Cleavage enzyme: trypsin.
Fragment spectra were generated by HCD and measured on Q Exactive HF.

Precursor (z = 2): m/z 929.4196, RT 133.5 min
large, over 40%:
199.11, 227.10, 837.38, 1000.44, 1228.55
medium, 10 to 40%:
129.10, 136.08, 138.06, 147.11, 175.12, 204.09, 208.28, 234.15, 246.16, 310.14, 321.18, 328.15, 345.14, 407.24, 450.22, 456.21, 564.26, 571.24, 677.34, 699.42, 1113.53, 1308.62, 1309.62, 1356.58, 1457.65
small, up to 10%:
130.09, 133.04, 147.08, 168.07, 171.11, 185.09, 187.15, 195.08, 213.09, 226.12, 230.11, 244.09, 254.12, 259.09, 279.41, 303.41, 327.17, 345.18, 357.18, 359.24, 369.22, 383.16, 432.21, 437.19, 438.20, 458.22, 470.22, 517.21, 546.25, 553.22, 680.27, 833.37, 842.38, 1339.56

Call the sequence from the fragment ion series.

Precursor record: m/z 929.4196 | charge 2+ | neutral mass 1856.825 Da.

y ladder, starting at 19.018 for water plus a proton, read from the C-terminus:
y1 147.11: +128.09 = K
y2 234.15: +87.04 = S
y3 321.18: +87.03 = S
y4 450.22: +129.04 = E
y5 564.26: +114.04 = N
y6 677.34: +113.08 = L/I
y7 837.38: +160.04 = C(+57.02)
y8 1000.44: +163.06 = Y
y9 1113.53: +113.09 = L/I
y10 1228.55: +115.02 = D
y12 1457.65: +229.10 = perhaps Q + T (order unknown)
Interval from the last y ion to the full peptide (MH+): 400.18 = an unresolved gap

Putting the steps together: [400.18][229.10]DLYC[Carbamidomethyl]LNESSK. This is not a full sequence. L stands for leucine or isoleucine, which have the same mass.

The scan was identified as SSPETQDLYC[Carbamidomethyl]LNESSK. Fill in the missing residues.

SSPE weighs 400.159, for the gap of 400.18.
TQ weighs 229.106, for the gap of 229.10.
Its calculated mass is 1856.810 Da, and the precursor gives 1856.825.

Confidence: 0.99
Fragment annotation: PE internal 227.10; PE-CO internal 199.11; y8 1000.44; y10 1228.55; y7 837.38; PET internal 328.15; y5 564.26; y9 1113.53; PETQD internal 571.24; y6 677.34; y3 321.18; PET-H2O internal 310.14; y12 1457.65; y2 234.15; imm Y 136.08; TQD internal 345.14; y1 147.11; y4 450.22; y1-H2O 129.10; PETQ internal 456.21; SP internal 185.09; QD internal 244.09; b3-H2O 254.12; TQ internal 230.11; y1-NH3 130.09; y14-H2O++ 833.37; C[Carbamidomethyl]LNE internal 517.21; imm C(cam) 133.04; y14++ 842.38; a2 147.08; y4-H2O 432.21; b4-H2O 383.16; y5-H2O 546.25; QDL internal 357.18